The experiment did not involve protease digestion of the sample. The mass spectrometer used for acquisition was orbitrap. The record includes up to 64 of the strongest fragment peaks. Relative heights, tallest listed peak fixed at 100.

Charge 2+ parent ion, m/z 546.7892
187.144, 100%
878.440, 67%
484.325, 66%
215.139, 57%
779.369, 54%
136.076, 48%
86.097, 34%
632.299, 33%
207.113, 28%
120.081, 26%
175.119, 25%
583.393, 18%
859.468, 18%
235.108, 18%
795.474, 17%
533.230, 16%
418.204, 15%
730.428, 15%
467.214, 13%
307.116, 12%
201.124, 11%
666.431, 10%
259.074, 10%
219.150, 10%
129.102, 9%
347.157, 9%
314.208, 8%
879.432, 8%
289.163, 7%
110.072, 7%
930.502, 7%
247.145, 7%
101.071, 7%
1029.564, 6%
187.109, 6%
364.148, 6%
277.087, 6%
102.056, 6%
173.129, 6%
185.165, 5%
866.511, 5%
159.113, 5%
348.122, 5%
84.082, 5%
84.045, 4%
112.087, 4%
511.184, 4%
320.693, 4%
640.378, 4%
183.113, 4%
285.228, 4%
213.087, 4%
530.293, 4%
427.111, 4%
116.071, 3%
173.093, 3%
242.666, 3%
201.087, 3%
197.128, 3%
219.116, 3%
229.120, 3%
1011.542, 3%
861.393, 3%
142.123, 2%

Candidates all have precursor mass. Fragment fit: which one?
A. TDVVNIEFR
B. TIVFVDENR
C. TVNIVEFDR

Pick B, TIVFVDENR.

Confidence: 99%
Peaks accounted for:
175.12	y1
289.16	y2
418.20	y3
533.23	y4
632.30	y5
779.37	y6
878.44	y7
215.14	b2
314.21	b3
197.13	b2-H2O
187.14	a2
219.15	VF-CO internal
247.15	VF internal
84.05	imm. E-H2O
86.10	imm. L/I
102.06	imm. E
112.09	imm. R-NH3
120.08	imm. F
Probably co-isolated: YAEM[+15.9949]VPVLR (2+, m/z 547.29): b2 235.11, b3 364.15, y4 484.33, b4 511.18, y5 583.39, y6 730.43, y7 859.47, y8 930.50